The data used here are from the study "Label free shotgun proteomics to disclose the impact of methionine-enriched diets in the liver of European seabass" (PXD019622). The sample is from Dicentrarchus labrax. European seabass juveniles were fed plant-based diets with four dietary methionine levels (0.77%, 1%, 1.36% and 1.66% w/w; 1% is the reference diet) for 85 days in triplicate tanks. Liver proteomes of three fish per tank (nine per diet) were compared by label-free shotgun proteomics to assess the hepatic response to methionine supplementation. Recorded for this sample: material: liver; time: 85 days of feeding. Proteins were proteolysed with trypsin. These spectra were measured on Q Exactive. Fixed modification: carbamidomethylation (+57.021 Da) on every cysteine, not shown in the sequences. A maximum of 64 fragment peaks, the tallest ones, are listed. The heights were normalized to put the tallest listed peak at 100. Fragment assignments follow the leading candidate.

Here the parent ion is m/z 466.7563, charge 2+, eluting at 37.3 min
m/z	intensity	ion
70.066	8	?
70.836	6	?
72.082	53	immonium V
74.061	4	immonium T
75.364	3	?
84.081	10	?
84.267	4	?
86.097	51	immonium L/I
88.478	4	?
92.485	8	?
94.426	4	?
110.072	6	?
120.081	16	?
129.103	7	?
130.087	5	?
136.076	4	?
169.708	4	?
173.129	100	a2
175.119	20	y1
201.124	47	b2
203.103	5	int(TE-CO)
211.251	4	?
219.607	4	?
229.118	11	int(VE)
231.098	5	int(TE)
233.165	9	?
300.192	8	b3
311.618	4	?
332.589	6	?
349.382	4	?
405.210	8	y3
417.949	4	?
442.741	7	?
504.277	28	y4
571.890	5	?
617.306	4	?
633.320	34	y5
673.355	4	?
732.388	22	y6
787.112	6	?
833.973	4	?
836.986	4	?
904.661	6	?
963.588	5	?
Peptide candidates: {"SLVEVTER": "very strong, 99%"}
Mods: none
Precursor error: +0.6 ppm
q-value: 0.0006
From protein: Presequence protease, mitochondrial (pitrm1, A0A8C4IBN6)
Measured neutral mass: 931.498 Da